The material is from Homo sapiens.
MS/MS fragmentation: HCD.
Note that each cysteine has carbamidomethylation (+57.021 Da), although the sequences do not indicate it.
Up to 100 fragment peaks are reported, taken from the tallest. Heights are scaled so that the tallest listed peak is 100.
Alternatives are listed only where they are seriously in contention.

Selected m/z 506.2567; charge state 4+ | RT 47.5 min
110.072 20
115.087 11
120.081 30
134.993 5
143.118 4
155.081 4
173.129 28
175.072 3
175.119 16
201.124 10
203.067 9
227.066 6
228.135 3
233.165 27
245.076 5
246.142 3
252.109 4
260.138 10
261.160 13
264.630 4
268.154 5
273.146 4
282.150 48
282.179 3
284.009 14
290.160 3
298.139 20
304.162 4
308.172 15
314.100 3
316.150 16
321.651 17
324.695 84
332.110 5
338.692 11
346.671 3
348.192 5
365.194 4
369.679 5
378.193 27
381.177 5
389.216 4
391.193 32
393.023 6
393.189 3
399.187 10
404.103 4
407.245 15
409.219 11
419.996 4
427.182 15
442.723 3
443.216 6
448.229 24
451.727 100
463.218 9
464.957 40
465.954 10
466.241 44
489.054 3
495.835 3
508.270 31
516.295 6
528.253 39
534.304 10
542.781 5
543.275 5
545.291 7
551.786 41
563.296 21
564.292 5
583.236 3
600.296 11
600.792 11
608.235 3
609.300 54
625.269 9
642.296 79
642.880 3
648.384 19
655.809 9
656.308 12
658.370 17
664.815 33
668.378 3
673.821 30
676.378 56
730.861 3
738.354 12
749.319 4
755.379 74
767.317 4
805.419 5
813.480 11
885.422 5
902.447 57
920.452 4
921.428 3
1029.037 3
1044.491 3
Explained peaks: [(175.119, "y1 +R"), (304.162, "y2 +E"), (391.193, "y3 +S"), (528.253, "y4 +H"), (264.630, "y4++"), (642.296, "y5 +N"), (321.651, "y5++"), (755.379, "y6 +L"), (378.193, "y6++"), (902.447, "y7 +F"), (451.727, "y7++"), (508.270, "y8++ +L"), (551.786, "y9++ +S"), (609.300, "y10++ +D"), (673.821, "y11++ +E"), (308.172, "b3 +GIH"), (409.219, "b4 +T"), (466.241, "b5 +G"), (563.296, "b6 +P"), (282.150, "b6++"), (676.378, "b7 +L"), (338.692, "b7++"), (805.419, "b8 +E"), (920.452, "b9 +D"), (625.269, "y5-NH3"), (738.354, "y6-NH3"), (369.679, "y6-NH3++"), (885.422, "y7-NH3"), (442.723, "y7-H2O++"), (443.216, "y7-NH3++"), (542.781, "y9-H2O++"), (543.275, "y9-NH3++"), (600.296, "y10-H2O++"), (600.792, "y10-NH3++"), (664.815, "y11-H2O++"), (290.160, "b3-H2O"), (448.229, "b5-H2O"), (273.146, "b6-H2O++"), (658.370, "b7-H2O"), (143.118, "a2"), (648.384, "a7"), (155.081, "internal GP"), (173.129, "internal SL-CO"), (175.072, "internal DS-CO"), (201.124, "internal SL"), (203.067, "internal DS"), (227.066, "internal ED-H2O"), (228.135, "internal LN"), (233.165, "internal LF-CO"), (245.076, "internal ED"), (252.109, "internal NH"), (261.160, "internal LF"), (298.139, "internal DSL-H2O"), (314.100, "internal EDS-H2O"), (316.150, "internal DSL"), (332.110, "internal EDS"), (348.192, "internal SLF"), (365.194, "internal LNH"), (393.189, "internal HTGP"), (463.218, "internal DSLF"), (110.072, "Imm-H"), (120.081, "Imm-F")]
Putative peptide: GIHTGPLEDSLFLNHSER (99%)
PTMs: none
Calculated mass: 2020.9967 Da
Intensity explained: 78%
Source protein: Sperm-associated microtubule inner protein 10 (SPMIP10, Q6ZNM6)
Protein positions: 71-88
Order not fixed by the main ion series: G1-H3